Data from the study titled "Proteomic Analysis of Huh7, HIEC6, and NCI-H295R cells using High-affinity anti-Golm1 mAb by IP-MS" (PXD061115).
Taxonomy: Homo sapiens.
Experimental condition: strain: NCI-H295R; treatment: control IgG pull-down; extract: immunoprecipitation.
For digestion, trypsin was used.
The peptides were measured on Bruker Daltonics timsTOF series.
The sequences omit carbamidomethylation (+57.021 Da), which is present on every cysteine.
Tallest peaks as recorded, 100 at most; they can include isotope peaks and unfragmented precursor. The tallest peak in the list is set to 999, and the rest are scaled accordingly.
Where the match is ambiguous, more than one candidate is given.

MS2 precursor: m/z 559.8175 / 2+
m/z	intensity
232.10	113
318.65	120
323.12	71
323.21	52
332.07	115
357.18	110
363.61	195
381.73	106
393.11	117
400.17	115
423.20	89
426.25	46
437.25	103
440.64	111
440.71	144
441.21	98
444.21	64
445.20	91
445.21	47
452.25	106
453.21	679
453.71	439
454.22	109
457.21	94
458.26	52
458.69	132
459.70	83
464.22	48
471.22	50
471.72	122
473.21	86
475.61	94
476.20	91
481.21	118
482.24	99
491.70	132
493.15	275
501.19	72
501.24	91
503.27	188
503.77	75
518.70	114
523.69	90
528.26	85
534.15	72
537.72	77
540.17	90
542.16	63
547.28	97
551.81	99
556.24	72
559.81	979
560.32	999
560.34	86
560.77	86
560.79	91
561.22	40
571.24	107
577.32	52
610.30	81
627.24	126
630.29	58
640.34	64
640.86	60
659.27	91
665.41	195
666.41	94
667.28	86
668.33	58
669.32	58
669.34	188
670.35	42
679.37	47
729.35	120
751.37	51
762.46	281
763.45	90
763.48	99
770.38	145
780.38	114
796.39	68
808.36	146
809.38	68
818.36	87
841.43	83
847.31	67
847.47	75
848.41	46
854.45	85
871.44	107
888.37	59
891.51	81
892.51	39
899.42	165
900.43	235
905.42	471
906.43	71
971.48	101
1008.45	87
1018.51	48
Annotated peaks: 665.41 y6 | 762.46 y7 | 381.73 y7²⁺ | 891.51 y8 | 503.27 y9²⁺ | 357.18 b3 | 679.37 b6 | 847.47 b8 | 437.25 y8-H2O²⁺ | 559.81 p²⁺ | 503.77 y9²⁺ iso1 | 560.32 p²⁺ iso1 | 666.41 y6 iso1 | 892.51 y8 iso1
Plausible peptides:
1. INEPPKPAPR [90%]
Modified residues: none; Elemental formula: C50H83N15O14; Precursor error: -3.5 ppm; Bonds covered: 6 of 9; Observed mass: 1117.620 Da